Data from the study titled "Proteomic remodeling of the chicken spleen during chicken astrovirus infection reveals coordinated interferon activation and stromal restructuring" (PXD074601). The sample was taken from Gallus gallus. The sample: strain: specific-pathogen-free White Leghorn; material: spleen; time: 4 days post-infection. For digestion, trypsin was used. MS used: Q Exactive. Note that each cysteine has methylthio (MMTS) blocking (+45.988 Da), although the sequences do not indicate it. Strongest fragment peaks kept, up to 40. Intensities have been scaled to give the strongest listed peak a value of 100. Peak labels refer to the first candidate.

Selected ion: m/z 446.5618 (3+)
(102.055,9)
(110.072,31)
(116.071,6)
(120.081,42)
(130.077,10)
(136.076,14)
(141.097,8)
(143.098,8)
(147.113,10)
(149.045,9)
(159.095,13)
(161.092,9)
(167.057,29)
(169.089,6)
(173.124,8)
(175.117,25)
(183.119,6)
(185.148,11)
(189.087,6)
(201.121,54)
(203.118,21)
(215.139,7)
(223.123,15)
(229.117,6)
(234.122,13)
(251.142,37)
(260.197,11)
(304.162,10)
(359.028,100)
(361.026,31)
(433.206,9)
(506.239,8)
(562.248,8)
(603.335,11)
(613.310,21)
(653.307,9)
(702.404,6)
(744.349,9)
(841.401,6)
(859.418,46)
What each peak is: y1 +R (175.117), y2 +E (304.162), y3 +E (433.206), y4 +E (562.248), y7 +PSL (859.418), b2 +DL (229.117), y6-18 (744.349), y7-18 (841.401), a2 (201.121), imm E (102.055), imm H (110.072)
Peptide: DLLHPSLEEER - 99%
Calculated mass: 1336.6623 Da
Intensity explained: 30%
Bond coverage: 6 of 10
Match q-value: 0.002
Measured neutral mass: 1336.664 Da